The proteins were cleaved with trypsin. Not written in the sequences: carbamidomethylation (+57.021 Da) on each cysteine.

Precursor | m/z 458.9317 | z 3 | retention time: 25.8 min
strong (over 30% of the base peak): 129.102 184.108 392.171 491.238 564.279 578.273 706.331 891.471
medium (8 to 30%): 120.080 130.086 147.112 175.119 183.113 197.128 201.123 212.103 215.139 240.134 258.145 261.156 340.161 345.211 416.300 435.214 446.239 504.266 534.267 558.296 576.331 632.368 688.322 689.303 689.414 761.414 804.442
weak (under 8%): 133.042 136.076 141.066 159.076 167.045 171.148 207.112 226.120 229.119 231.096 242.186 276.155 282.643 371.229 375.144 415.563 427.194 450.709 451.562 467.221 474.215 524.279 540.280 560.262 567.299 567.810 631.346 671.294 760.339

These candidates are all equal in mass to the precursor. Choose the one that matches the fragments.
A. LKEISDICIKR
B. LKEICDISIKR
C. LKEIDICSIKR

Which one? A, LKEISDICIKR. Matched b and y ions by option: 12 for A, 8 for B and 8 for C.

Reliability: 0.99
Fragment assignments:
891.47 y7
576.33 y4
175.12 y1
416.30 y3
446.24 y7 2+
804.44 y6
558.30 y9-H2O 2+
345.21 y5 2+
689.41 y5
133.04 immonium C(cam)
631.35 y10 2+
242.19 b2
567.30 y9 2+
371.23 b3